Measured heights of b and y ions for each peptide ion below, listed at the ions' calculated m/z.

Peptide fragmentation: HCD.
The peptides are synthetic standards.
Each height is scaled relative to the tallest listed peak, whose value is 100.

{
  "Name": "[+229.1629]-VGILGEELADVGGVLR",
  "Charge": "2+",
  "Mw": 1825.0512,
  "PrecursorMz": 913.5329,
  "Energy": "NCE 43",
  "ms2": {"175.119": [37, "y1"], "329.239": [24, "b1"], "386.260": [52, "b2"], "499.344": [35, "b3"], "501.314": [8, "y5"], "600.383": [100, "y6"], "612.428": [24, "b4"], "715.410": [6, "y7"], "798.492": [13, "b6"], "899.531": [10, "y9"], "927.535": [29, "b7"], "1028.573": [9, "y10"], "1040.619": [9, "b8"], "1214.638": [11, "y12"], "1226.683": [15, "b10"], "1327.722": [18, "y13"], "1497.827": [16, "y15"]}
}

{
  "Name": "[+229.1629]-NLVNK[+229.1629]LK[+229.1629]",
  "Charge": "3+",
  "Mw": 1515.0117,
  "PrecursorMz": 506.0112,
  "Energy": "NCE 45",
  "ms2": {"344.213": [100, "b1"], "376.276": [67, "y1"], "423.812": [4, "y3^2"], "457.297": [74, "b2"], "480.834": [12, "y4^2"], "489.360": [43, "y2"], "514.337": [9, "b5^2"], "530.368": [12, "y5^2"], "556.366": [40, "b3"], "570.879": [4, "b6^2"], "586.910": [9, "y6^2"], "670.409": [28, "b4"], "846.618": [4, "y3"], "960.661": [9, "y4"], "1059.729": [4, "y5"]}
}

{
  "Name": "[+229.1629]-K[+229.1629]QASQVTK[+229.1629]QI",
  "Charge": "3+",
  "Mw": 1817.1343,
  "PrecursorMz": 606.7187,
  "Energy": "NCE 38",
  "ms2": {"132.102": [5, "y1"], "260.160": [6, "y2"], "294.218": [20, "b1^2"], "358.247": [30, "b2^2"], "393.766": [37, "b3^2"], "437.282": [26, "b4^2"], "501.311": [100, "b5^2"], "550.845": [49, "b6^2"], "601.369": [89, "b7^2"], "617.418": [26, "y3"], "718.466": [54, "y4"], "779.998": [10, "b8^2"], "817.534": [27, "y5"], "873.556": [9, "b4"], "945.593": [13, "y6"], "1001.614": [9, "b5"], "1032.625": [15, "y7"], "1103.662": [10, "y8"], "1201.730": [7, "b7"]}
}

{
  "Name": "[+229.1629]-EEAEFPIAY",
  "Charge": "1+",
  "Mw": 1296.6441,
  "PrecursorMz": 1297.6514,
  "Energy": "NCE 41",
  "ms2": {"182.081": [2, "y1"], "253.118": [1, "y2"], "359.213": [40, "b1"], "488.255": [100, "b2"], "559.292": [69, "b3"], "688.335": [74, "b4"], "835.404": [11, "b5"], "932.456": [3, "b6"]}
}